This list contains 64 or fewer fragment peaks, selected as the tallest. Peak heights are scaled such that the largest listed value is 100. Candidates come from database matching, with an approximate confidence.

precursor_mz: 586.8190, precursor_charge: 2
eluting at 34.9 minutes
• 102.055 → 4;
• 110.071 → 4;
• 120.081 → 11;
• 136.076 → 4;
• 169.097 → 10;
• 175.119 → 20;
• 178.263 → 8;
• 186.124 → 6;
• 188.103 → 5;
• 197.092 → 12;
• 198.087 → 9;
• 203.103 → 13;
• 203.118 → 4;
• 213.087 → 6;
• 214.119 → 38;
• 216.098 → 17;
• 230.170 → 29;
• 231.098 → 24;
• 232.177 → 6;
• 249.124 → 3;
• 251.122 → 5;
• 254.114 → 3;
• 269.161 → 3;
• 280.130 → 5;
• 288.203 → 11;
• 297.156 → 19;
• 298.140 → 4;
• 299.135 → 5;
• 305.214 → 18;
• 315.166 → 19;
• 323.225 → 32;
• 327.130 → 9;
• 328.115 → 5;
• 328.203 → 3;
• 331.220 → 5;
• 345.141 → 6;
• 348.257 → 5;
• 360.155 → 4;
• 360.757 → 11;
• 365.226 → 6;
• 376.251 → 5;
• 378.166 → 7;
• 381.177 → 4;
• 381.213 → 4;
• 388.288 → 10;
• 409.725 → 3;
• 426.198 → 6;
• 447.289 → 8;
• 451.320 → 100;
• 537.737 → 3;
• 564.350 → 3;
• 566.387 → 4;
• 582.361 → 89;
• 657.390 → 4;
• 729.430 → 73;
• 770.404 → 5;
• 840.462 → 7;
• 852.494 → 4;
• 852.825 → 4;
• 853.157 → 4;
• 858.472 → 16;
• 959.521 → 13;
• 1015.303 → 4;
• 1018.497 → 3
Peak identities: Imm-E = 102.055, Imm-F = 120.081, a2 = 186.124, NT-CO internal = 188.103, b2-NH3 = 197.092, NT-H2O internal = 198.087, TE-CO internal = 203.103, TE-H2O internal = 213.087, b2 = 214.119, NT internal = 216.098, TE internal = 231.098, b3-H2O = 297.156, b3-NH3 = 298.140, whole tag = 305.214, b3 = 315.166, NTE-H2O internal = 327.130, NTE internal = 345.141, TEF-H2O internal = 360.155, TEF internal = 378.166, b4-H2O = 426.198, y1 = 451.320, y2-H2O = 564.350, y2 = 582.361, y3 = 729.430, y4-H2O = 840.462, y4 = 858.472, y5 = 959.521
Best candidate: VNTEFMK[TMTpro] (0.99)
Chemical formula: C46[13C]7H86N10[15N]2O15S | Theoretical neutral mass: 1171.6232 Da | Explained intensity: 68% | Bonds covered: 5 of 6 | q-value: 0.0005 | Observed mass: 1171.623 Da

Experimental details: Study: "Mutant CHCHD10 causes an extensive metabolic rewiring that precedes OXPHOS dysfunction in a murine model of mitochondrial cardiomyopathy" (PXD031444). The sample was obtained from Mus musculus. The sample: material: heart. Digestion: trypsin. MS/MS on Orbitrap Fusion Lumos, fragmentation by HCD.